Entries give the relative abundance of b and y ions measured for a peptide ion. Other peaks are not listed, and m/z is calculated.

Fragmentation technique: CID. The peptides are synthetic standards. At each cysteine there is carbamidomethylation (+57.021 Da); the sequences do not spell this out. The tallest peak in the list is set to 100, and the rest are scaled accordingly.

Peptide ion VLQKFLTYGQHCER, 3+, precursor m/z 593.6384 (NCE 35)
175.119 2 y1
213.160 11 b2
235.160 3 b4(2+)
301.129 10 y4(2+)
304.162 4 y2
308.694 1 b5(2+)
341.218 12 b3
365.158 1 y5(2+)
365.237 1 b6(2+)
393.669 16 y6(2+)
464.192 23 y3
469.313 5 b4
475.201 18 y7(2+)
497.292 1 b8(2+)
525.725 26 y8(2+)
525.803 26 b9(2+)
582.267 66 y9(2+)
589.832 1 b10(2+)
601.251 24 y4
616.382 7 b5
655.801 100 y10(2+)
658.362 12 b11(2+)
719.848 94 y11(2+)
729.310 14 y5
729.466 14 b6
738.377 4 b12(2+)
783.878 100 y12(2+)
786.331 22 y6
802.898 15 b13(2+)
830.513 7 b7
840.420 19 y13(2+)
949.394 9 y7
993.577 4 b8
1050.442 9 y8
1050.598 9 b9
1163.526 2 y9
1178.657 3 b10
1310.595 2 y10

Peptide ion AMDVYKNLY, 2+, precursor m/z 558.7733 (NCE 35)
182.081 29 y1
203.085 10 b2
295.165 5 y2
318.112 21 b3
400.221 1 y6(2+)
409.208 2 y3
411.694 1 b7(2+)
417.180 24 b4
457.735 3 y7(2+)
468.236 17 b8(2+)
523.255 3 y8(2+)
537.303 16 y4
580.244 10 b5
700.366 55 y5
708.339 4 b6
799.435 13 y6
822.381 12 b7
914.462 47 y7
935.466 100 b8
1045.502 1 y8

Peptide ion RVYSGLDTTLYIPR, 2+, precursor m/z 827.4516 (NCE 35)
256.177 1 b2
272.172 5 y2
385.256 2 y3
396.206 1 b7(2+)
419.240 1 b3
432.253 1 y7(2+)
446.730 1 b8(2+)
497.254 1 b9(2+)
506.272 1 b4
546.308 2 y9(2+)
548.319 7 y4
563.294 4 b5
618.335 1 y11(2+)
635.327 1 b11(2+)
661.403 3 y5
676.378 8 b6
740.396 1 b13(2+)
749.401 1 y13(2+)
762.451 21 y6
791.405 93 b7
863.499 100 y7
892.452 2 b8
978.525 7 y8
993.500 4 b9
1091.609 2 y9
1106.584 12 b10
1148.631 6 y10
1235.663 6 y11
1269.647 14 b11
1382.731 16 b12
1398.726 9 y12
1479.784 2 b13
1497.795 11 y13

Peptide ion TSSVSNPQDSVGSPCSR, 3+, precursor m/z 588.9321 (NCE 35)
175.119 1 y1
189.087 15 b2
211.594 1 y3(2+)
260.121 5 y4(2+)
262.151 2 y2
276.119 2 b3
303.637 1 y5(2+)
332.148 1 y6(2+)
375.187 10 b4
381.682 1 y7(2+)
422.182 3 y3
425.198 2 y8(2+)
462.219 8 b5
519.234 11 y4
576.262 23 b6
595.267 3 y11(2+)
606.266 6 y5
652.288 15 y12(2+)
663.288 47 y6
673.315 1 b7
695.804 47 y13(2+)
745.339 12 y14(2+)
762.356 3 y7
788.855 100 y15(2+)
801.374 5 b8
832.371 6 y16(2+)
849.388 3 y8
916.401 6 b9
964.415 2 y9
1003.433 10 b10
1102.501 4 b11
1159.523 1 b12
1189.527 1 y11

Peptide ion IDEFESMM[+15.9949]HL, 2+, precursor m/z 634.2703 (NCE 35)
229.118 28 b2
269.161 17 y2
358.161 32 b3
382.159 2 y6(2+)
416.196 31 y3
455.694 3 y7(2+)
505.229 30 b4
520.215 16 y8(2+)
547.237 39 y4
568.723 38 b9(2+)
577.728 17 y9(2+)
721.304 8 b6
763.311 100 y6
852.344 8 b7
910.380 86 y7
999.380 6 b8
1039.422 66 y8
1136.439 5 b9
1154.449 25 y9

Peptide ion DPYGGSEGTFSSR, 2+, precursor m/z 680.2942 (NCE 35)
213.087 3 b2
262.151 3 y2
349.183 11 y3
376.150 19 b3
392.185 1 y7(2+)
433.172 12 b4
435.701 1 y8(2+)
464.212 1 y9(2+)
490.193 11 b5
492.723 1 y10(2+)
496.251 17 y4
574.254 42 y11(2+)
577.225 11 b6
597.299 9 y5
622.781 27 y12(2+)
654.321 46 y6
706.268 15 b7
763.289 5 b8
783.363 27 y7
864.337 7 b9
870.395 24 y8
927.417 45 y9
984.438 100 y10
1011.405 6 b10
1098.438 3 b11
1147.501 20 y11
1185.469 1 b12
1244.554 1 y12

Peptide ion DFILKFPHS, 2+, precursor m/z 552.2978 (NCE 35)
243.109 23 y2
244.119 2 y4(2+)
263.103 62 b2
308.166 2 y5(2+)
340.162 17 y3
364.708 4 y6(2+)
376.187 69 b3
421.250 61 y7(2+)
431.247 1 b7(2+)
487.230 38 y4
489.271 27 b4
494.784 42 y8(2+)
499.777 100 b8(2+)
615.325 59 y5
617.366 6 b5
728.409 92 y6
764.434 15 b6
841.493 23 y7
861.487 10 b7
998.546 1 b8

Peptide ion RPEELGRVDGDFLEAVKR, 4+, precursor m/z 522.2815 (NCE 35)
152.111 1 y2(2+)
175.119 8 y1
192.106 1 b3(2+)
201.459 3 y5(3+)
201.645 3 y3(2+)
237.163 8 y4(2+)
239.154 1 y6(3+)
254.161 4 b2
256.627 1 b4(2+)
280.156 1 b7(3+)
288.176 1 y7(3+)
301.685 8 y5(2+)
303.214 11 y2
313.169 1 b5(2+)
313.179 1 b8(3+)
326.519 1 y8(3+)
345.526 1 y9(3+)
351.521 1 b9(3+)
358.227 9 y6(2+)
370.528 1 b10(3+)
383.204 3 b3
402.282 21 y3
408.870 2 b11(3+)
416.891 1 y11(3+)
419.730 5 b7(2+)
431.761 16 y7(2+)
457.893 1 b12(3+)
469.264 2 b8(2+)
473.319 55 y4
487.932 1 y13(3+)
489.274 1 y8(2+)
495.588 4 b13(3+)
512.246 10 b4
517.785 1 y9(2+)
526.778 8 b9(2+)
538.602 1 b14(3+)
555.289 2 b10(2+)
568.641 2 y15(3+)
575.299 4 y10(2+)
595.304 1 b16(3+)
602.362 69 y5
611.655 7 y16(3+)
612.802 78 b11(2+)
624.833 5 y11(2+)
625.330 5 b5
682.352 1 b6
686.336 100 b12(2+)
715.446 6 y6
731.394 1 y13(2+)
742.878 68 b13(2+)
787.936 1 y14(2+)
807.400 42 b14(2+)
838.453 1 b7
842.918 6 b15(2+)
852.457 1 y15(2+)
862.515 1 y7
892.452 5 b16(2+)
956.500 1 b17(2+)
965.505 1 y17(2+)
977.541 1 y8
1034.563 1 y9
1052.548 1 b9

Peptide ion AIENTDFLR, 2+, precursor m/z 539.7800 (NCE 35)
175.119 6 y1
185.128 25 b2
288.203 15 y2
314.171 11 b3
326.177 1 y5(2+)
383.198 1 y6(2+)
428.214 8 b4
435.271 11 y3
447.719 34 y7(2+)
504.261 9 y8(2+)
529.262 16 b5
550.298 20 y4
644.289 7 b6
651.346 15 y5
765.389 41 y6
791.357 4 b7
894.432 100 y7
904.441 5 b8

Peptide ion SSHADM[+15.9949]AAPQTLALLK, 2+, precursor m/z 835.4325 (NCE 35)
260.197 3 y2
312.130 5 b3
373.281 4 y3
383.167 7 b4
394.156 1 b8(2+)
444.318 9 y4
498.194 11 b5
506.711 1 b10(2+)
513.321 1 y10(2+)
557.235 4 b11(2+)
557.402 4 y5
613.777 7 b12(2+)
644.352 1 y12(2+)
645.230 12 b6
649.296 11 b13(2+)
658.450 4 y6
705.838 8 b14(2+)
716.267 30 b7
748.401 100 y14(2+)
762.380 9 b15(2+)
786.508 3 y7
787.304 61 b8
791.917 6 y15(2+)
883.561 92 y8
884.357 31 b9
954.598 39 y9
1012.415 3 b10
1025.635 22 y10
1113.463 3 b11
1172.671 17 y11
1226.547 15 b12
1287.698 26 y12
1297.584 10 b13
1358.735 17 y13
1410.668 10 b14
1495.794 1 y14
1523.752 4 b15

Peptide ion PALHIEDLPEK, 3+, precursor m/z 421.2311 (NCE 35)
147.113 17 y1
169.097 11 b2
187.108 2 y3(2+)
210.124 12 b4(2+)
266.666 23 b5(2+)
276.155 4 y2
282.181 8 b3
301.163 1 y5(2+)
331.187 51 b6(2+)
365.685 3 y6(2+)
373.208 60 y3
388.701 88 b7(2+)
419.240 1 b4
422.227 1 y7(2+)
445.243 26 b8(2+)
486.292 59 y4
490.756 27 y8(2+)
493.769 17 b9(2+)
532.324 13 b5
547.298 54 y9(2+)
558.290 12 b10(2+)
582.817 89 y10(2+)
601.319 100 y5
661.367 6 b6
730.362 84 y6
776.394 17 b7
843.446 21 y7
889.478 50 b8
980.505 1 y8